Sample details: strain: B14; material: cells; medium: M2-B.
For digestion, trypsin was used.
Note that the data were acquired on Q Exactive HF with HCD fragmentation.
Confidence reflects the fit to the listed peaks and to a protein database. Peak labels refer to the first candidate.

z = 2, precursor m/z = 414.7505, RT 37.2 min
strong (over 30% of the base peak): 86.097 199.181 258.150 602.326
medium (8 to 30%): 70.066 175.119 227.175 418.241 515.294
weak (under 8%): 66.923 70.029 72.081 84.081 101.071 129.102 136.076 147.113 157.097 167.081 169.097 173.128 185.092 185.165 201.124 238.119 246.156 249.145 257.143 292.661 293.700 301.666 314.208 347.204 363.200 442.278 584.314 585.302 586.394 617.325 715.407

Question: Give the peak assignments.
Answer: 175.119 y1, 246.156 y2, 347.204 y3, 418.241 y4, 515.294 y5, 258.150 y5^2, 602.326 y6, 301.666 y6^2, 715.407 y7, 227.175 b2, 314.208 b3, 249.145 y5-H2O^2, 584.314 y6-H2O, 585.302 y6-NH3, 292.661 y6-H2O^2, 199.181 a2, 157.097 int. SP-CO, 167.081 int. SP-H2O, 169.097 int. PA, 173.128 int. LS-CO, 185.092 int. SP, 201.124 int. LS, 70.066 imm. P, 86.097 imm. L/I

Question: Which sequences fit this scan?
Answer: LLSPATAR, 0.99

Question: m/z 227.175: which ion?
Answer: The m/z 227.175 peak is b2, meaning the first 2 residues (LL), charge 1+.

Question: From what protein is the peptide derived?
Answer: Uronate isomerase (uxaC, D8DWI0), residues 118 to 125.

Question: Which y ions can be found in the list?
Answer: y1, y2, y3, y4, y5, y6 and y7.